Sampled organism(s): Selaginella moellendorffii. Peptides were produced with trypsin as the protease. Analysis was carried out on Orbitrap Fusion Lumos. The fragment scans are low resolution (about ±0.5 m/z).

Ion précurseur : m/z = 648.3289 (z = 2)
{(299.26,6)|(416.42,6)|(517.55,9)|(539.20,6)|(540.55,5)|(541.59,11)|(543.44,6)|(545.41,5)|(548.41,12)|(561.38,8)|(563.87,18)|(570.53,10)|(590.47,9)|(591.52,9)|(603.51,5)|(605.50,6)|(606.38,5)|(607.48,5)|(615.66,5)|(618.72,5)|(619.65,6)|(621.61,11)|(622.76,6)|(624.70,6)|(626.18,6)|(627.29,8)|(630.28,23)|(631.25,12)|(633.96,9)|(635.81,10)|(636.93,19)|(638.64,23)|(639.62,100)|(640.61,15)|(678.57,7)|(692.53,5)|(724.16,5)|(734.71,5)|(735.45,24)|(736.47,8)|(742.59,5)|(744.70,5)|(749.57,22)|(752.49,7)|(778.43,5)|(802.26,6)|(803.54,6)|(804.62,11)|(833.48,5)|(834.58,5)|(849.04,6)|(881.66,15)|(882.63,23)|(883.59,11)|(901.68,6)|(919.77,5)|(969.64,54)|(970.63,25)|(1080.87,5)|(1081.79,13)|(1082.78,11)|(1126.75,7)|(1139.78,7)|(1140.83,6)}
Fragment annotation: 678.57 is y6, 735.45 is y7 +G, 882.63 is y8 +F, 969.64 is y9 +S, 1139.78 is y11 +GL, 570.53 is y11^2, 561.38 is b6, 919.77 is b10, 543.44 is b6-H2O, 901.68 is b10-H2O, 299.26 is a4, 590.47 is a7, 639.62 is precursor-H2O^2, 736.47 is y7 iso1, 883.59 is y8 iso1, 970.63 is y9 iso1, 1140.83 is y11 iso1
Rank 1: GVGLSFGSDVTEK (99%)
PTMs: none; Molecular formula: C56H90N14O21; Monoisotopic mass: 1294.6405 Da; Precursor mass error: +2.1 ppm; Matched intensity: 43%; Backbone bonds with an ion: 6 of 12; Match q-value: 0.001; Source protein: Serine/threonine-protein phosphatase 5 (PP5-1, D8STJ8); Position in protein: 383-395; Organism: Selaginella moellendorffii; Observed mass: 1294.643 Da; Order taken from the database: G1-V2, G3-L4, S8-V10, T11-K13